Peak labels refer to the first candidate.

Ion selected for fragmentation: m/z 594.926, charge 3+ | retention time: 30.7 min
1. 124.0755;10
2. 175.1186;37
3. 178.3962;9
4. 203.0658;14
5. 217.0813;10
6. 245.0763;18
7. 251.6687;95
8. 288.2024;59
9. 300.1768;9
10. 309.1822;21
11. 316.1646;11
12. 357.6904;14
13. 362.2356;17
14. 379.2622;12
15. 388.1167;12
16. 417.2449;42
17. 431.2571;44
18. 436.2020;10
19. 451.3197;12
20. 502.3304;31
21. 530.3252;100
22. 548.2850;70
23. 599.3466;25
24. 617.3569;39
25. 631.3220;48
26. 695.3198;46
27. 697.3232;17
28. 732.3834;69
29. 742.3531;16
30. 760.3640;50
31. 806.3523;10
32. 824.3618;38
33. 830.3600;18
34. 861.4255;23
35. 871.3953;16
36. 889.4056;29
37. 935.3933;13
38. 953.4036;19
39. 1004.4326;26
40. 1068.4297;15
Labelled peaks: 175.1186 y1 | 203.0658 int. SD | 217.0813 int. DE-CO | 245.0763 int. DE | 288.2024 y2 | 362.2356 b1 | 417.2449 y3 | 431.2571 b2-H3PO4 | 530.3252 b3-H3PO4 | 548.2850 y4 | 617.3569 b4-H3PO4 | 631.3220 y5-CH4SO | 695.3198 y5 | 697.3232 b4-H2O | 732.3834 b5-H3PO4 | 760.3640 y6-CH4SO | 806.3523 y6-H2O | 824.3618 y6 | 830.3600 b5 | 861.4255 b6-H3PO4 | 889.4056 y7-CH4SO | 935.3933 y7-H2O | 953.4036 y7 | 1004.4326 y8-CH4SO | 1068.4297 y8
Proposed peptide: [TMTpro]-GS[Phospho]VSDEEM[Oxidation]MELR [95%]
PTMs: a TMTpro tag on the N-terminus, phosphorylation on S2 and oxidation on M8
Elemental formula: C62[13C]7H117N16[15N]2O30PS2
Theoretical neutral mass: 1781.7538 Da
Share of listed intensity explained: 74%
Bonds covered: 9 of 11
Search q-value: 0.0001
Protein match: Plastin-2 (LCP1, P13796)
Position in protein: 4-15
Observed mass: 1781.756 Da
Residues whose order the peaks leave open: S2-S4

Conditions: Source organism: Homo sapiens. The sample: extract: phosphopeptide enrichment (Fe-NTA). The digestion used trypsin. Data were collected with HCD fragmentation on Orbitrap Fusion Lumos.